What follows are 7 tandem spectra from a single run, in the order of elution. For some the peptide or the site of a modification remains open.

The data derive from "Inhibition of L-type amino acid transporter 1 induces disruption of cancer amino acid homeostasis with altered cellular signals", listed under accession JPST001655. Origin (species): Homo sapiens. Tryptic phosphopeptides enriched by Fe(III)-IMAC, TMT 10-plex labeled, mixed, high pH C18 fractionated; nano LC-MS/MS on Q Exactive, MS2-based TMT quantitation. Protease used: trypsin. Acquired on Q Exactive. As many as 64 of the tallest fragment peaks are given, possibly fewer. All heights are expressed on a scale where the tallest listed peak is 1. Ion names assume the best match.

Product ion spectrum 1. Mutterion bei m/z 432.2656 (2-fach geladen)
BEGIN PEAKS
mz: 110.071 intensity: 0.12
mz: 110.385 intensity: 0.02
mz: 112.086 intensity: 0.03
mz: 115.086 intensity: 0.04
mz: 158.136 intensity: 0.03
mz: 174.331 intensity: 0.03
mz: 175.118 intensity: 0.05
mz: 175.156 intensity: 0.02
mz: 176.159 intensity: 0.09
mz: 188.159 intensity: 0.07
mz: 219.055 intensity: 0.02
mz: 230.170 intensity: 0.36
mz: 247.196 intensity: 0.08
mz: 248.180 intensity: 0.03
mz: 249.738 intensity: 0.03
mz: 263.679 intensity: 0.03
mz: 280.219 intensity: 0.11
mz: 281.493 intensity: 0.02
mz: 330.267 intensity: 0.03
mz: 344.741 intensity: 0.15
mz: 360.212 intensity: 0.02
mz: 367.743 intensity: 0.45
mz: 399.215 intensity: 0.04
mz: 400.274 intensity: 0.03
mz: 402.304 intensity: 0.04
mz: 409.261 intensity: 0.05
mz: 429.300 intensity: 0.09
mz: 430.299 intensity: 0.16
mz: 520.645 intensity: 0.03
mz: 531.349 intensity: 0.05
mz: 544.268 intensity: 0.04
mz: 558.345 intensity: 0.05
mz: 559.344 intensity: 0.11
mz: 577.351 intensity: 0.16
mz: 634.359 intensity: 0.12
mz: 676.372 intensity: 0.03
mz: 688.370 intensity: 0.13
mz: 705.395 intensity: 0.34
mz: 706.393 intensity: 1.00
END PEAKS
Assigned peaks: -
Top candidate: unknown

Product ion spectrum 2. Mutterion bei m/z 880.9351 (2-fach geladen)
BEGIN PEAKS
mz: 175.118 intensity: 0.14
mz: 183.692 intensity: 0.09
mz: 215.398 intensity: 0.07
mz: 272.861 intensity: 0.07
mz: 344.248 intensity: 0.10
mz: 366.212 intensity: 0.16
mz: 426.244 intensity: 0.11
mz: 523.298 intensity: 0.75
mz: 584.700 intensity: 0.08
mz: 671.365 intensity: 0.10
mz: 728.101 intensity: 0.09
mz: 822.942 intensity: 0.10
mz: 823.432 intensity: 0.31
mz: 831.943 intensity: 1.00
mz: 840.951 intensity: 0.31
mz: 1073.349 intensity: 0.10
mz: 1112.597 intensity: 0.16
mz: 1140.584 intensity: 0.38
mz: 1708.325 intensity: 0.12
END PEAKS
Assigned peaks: -
Top candidate: unidentified

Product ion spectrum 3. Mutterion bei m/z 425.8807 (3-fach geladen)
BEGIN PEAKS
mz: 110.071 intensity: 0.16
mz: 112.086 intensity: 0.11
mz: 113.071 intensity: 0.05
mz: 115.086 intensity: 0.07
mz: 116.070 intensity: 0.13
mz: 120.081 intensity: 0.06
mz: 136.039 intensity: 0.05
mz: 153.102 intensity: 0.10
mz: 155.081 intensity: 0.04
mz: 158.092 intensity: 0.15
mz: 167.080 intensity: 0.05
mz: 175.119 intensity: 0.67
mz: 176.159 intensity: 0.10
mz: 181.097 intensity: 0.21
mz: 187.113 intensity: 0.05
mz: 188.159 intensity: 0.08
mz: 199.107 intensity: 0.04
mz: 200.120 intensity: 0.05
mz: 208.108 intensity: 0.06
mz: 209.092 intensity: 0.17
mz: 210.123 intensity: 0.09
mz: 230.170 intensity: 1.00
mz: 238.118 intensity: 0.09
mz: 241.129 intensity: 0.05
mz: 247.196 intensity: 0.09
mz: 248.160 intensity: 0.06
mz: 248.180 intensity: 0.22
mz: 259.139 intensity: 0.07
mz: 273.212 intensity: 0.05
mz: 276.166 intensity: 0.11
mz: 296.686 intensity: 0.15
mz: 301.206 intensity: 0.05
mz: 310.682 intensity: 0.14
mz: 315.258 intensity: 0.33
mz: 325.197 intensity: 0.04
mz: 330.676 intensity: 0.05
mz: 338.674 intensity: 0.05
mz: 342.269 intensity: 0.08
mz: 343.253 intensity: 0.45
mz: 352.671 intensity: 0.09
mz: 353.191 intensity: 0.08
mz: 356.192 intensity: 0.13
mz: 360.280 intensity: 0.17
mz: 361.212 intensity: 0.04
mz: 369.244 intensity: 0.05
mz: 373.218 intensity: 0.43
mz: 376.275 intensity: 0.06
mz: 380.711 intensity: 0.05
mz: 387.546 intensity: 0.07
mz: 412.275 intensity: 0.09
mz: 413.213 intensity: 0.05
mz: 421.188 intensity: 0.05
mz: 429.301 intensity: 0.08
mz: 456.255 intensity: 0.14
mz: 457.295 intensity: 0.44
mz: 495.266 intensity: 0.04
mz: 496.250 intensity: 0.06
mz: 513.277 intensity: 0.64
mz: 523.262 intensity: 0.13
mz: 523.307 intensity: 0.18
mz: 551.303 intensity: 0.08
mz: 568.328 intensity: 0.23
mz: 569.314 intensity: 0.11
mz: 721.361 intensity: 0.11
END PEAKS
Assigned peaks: -
Top candidate: unknown

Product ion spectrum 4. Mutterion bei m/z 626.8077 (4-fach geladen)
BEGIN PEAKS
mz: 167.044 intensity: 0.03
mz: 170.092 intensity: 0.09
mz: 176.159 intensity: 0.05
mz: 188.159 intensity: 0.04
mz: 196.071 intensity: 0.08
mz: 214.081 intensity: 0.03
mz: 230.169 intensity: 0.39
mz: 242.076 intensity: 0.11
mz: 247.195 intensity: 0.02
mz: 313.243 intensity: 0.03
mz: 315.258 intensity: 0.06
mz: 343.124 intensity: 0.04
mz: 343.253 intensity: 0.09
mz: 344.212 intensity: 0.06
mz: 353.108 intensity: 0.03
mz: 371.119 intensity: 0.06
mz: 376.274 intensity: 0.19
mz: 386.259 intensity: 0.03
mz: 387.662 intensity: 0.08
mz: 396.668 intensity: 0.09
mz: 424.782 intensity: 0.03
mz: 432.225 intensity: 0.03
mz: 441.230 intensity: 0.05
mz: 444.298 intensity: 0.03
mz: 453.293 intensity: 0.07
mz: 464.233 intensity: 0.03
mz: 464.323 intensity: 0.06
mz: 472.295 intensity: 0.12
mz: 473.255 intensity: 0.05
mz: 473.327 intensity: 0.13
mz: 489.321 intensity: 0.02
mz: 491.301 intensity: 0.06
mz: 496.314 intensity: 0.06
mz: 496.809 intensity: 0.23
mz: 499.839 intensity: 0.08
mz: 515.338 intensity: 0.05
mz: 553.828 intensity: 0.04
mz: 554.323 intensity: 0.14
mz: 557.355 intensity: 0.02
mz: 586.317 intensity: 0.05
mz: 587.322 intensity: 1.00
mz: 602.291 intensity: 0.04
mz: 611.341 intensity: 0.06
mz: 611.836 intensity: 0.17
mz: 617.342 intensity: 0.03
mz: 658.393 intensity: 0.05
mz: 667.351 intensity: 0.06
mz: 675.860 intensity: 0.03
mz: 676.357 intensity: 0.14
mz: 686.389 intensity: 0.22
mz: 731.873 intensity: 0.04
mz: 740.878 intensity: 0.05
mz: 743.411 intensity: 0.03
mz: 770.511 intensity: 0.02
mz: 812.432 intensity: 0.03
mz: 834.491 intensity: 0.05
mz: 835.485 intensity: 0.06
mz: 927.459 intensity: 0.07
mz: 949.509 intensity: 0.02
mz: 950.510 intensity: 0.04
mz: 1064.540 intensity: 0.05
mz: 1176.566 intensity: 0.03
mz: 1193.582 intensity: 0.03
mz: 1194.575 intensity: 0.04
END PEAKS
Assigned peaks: 587.322 = b3, 230.169 = tag ion, 376.274 = y1, 473.327 = y2, 472.295 = b2, 343.253 = b1, 315.258 = a1, 444.298 = a2
Top candidate: [TMT6plex]-LEDSVAY[Phospho]EDHGIT[Phospho]VLPK[TMT6plex]
Match confidence: very low
Not ruled out: [TMT6plex]-LEDS[Phospho]VAYEDHGIT[Phospho]VLPK[TMT6plex] (very low); [TMT6plex]-LEDS[Phospho]VAY[Phospho]EDHGITVLPK[TMT6plex] (very low)
Positional isomers that this scan does not fully resolve.

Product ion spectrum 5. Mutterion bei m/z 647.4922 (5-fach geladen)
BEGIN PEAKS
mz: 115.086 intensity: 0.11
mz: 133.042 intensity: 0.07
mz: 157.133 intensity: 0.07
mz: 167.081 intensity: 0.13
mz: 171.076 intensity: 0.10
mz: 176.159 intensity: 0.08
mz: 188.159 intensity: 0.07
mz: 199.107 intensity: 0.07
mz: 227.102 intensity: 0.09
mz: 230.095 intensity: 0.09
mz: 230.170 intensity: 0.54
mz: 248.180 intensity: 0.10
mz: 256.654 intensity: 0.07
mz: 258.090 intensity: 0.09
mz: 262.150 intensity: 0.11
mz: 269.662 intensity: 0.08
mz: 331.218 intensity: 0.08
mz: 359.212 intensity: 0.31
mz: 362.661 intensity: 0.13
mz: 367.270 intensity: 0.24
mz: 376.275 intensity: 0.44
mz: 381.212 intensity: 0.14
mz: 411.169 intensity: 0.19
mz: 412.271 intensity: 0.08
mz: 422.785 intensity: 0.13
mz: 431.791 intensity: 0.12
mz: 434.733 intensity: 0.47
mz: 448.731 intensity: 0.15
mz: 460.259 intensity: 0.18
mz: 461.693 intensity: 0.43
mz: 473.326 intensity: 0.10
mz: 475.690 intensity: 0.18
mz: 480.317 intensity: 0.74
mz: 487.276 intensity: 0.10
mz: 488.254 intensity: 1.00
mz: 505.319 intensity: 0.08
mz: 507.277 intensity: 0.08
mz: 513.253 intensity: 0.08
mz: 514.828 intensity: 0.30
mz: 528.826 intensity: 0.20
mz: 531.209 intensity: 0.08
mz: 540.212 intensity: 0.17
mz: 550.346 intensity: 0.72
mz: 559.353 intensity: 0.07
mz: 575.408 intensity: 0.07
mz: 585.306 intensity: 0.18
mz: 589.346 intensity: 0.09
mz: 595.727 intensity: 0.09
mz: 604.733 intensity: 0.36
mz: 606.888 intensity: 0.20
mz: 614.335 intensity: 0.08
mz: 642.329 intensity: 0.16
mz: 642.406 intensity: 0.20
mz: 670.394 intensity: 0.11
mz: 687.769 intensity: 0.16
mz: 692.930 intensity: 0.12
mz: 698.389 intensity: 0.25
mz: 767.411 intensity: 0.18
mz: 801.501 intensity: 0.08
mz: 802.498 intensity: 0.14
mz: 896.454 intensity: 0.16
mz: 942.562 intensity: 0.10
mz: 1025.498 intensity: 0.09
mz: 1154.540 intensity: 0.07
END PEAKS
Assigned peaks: -
Top candidate: not identified

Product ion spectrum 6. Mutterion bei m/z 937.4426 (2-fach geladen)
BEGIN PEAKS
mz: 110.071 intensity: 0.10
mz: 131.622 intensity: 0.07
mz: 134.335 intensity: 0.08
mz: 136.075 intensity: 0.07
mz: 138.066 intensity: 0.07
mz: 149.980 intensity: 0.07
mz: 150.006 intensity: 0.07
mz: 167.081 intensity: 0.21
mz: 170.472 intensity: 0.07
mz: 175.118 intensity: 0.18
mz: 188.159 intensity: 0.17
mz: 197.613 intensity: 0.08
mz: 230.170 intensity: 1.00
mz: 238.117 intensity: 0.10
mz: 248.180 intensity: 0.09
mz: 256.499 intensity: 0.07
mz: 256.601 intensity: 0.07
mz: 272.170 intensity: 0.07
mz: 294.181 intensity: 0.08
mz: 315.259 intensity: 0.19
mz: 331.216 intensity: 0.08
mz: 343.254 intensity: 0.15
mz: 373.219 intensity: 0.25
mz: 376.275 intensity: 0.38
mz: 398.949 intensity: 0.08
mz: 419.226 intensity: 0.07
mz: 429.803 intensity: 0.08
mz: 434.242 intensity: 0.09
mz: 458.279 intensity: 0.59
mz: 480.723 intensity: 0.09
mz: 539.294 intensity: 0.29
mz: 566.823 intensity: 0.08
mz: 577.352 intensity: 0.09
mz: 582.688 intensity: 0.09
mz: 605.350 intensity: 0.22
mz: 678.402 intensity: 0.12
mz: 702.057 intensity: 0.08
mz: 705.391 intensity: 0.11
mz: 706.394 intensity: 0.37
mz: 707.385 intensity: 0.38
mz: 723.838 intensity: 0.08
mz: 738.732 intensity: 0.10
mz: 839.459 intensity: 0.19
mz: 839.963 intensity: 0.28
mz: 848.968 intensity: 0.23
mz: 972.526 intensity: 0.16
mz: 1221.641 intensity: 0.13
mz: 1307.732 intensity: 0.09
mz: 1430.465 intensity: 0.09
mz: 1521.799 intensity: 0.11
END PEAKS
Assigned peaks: 230.170 = tag ion, 458.279 = b2, 707.385 = y7-H3PO4, 706.394 = b4, 539.294 = y5-H3PO4, 373.219 = y3, 605.350 = b3, 315.259 = a1, 175.118 = y1, 343.254 = b1, 678.402 = a4, 577.352 = a3
Top candidate: [TMT6plex]-IDFTPVS[Phospho]PAPS[Phospho]PTR
Match confidence: moderate
Not ruled out: none found

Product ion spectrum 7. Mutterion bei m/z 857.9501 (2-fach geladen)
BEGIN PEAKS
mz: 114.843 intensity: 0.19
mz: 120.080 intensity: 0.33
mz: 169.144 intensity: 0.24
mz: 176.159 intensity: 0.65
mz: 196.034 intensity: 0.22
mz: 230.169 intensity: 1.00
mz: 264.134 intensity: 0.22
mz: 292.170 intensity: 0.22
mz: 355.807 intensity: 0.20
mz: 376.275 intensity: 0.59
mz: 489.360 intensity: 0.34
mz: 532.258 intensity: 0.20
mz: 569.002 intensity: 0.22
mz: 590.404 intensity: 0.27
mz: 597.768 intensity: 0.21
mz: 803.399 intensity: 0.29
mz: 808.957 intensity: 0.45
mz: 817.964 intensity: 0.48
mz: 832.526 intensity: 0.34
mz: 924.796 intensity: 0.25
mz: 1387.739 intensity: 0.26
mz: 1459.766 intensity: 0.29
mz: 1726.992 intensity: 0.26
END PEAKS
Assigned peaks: 230.169 = tag ion, 376.275 = y1, 808.957 = prec-H3PO4(2+), 832.526 = y5, 489.360 = y2, 590.404 = y3
Top candidate: [TMT6plex]-S[Phospho]LEEDLETLK[TMT6plex]
Match confidence: moderate
Not ruled out: [TMT6plex]-SLEEDLET[Phospho]LK[TMT6plex] (very low)
Positional isomers that this scan does not fully resolve.